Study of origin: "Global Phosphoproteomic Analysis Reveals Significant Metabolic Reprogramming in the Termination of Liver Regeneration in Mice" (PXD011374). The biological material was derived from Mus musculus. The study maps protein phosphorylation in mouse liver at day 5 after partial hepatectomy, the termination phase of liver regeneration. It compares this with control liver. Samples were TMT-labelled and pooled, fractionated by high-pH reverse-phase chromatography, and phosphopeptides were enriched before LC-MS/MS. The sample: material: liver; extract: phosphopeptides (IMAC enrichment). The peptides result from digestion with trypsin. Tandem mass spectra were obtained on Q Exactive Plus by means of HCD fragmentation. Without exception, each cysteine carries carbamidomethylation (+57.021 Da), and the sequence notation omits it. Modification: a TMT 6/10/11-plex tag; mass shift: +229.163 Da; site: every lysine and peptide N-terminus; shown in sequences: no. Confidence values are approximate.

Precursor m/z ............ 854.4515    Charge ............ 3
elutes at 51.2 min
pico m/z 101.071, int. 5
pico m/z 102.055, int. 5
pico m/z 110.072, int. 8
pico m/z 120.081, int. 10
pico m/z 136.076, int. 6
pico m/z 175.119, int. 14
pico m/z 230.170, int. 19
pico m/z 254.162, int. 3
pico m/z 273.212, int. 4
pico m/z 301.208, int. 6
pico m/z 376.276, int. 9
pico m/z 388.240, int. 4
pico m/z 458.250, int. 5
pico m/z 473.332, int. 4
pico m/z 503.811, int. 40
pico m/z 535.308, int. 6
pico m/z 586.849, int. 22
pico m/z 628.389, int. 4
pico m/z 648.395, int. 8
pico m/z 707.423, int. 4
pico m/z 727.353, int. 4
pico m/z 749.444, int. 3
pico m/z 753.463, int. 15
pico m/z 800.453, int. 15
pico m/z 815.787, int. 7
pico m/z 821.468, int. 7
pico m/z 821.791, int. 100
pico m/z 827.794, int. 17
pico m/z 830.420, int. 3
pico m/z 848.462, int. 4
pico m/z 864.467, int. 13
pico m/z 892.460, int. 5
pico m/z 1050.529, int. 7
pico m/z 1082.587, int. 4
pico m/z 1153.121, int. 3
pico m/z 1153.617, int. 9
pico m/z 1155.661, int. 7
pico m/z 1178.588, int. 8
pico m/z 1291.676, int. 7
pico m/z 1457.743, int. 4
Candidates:
#1 ASFITDGEQLPS(+79.97)PRPAPLLSR [firm, 99%]
Theoretical neutral mass: 2560.3253 Da | Precursor error: +2.9 ppm | Explained intensity: 76% | Bonds covered: 12 of 20 | From protein: Alpha-methylacyl-CoA racemase (Amacr, O09174) | Residues: 312-332 | Precursor neutral mass: 2560.333 Da | Order not fixed by the main ion series: G7-E8, P11-S12, P13-R14, P15-S20
Peak labels: y1 +R (175.119), y7 (753.463), y9(2+) +PR (503.811), b1 +A (301.208), b2 +S (388.240), b3 +F (535.308), b4 +I (648.395), b5 +T (749.444), b6 +D (864.467), b8 +GE (1050.529), b9 +Q (1178.588), b10 +L (1291.676), y11-98(2+) (586.849), y13-98(2+) (707.423), y15-98(2+) (800.453), b12-98 (1457.743), a1 (273.212), prec-98(3+) (821.791), int(PR) (254.162), imm Q (101.071), imm E (102.055), imm F (120.081), cleaved tag (230.170)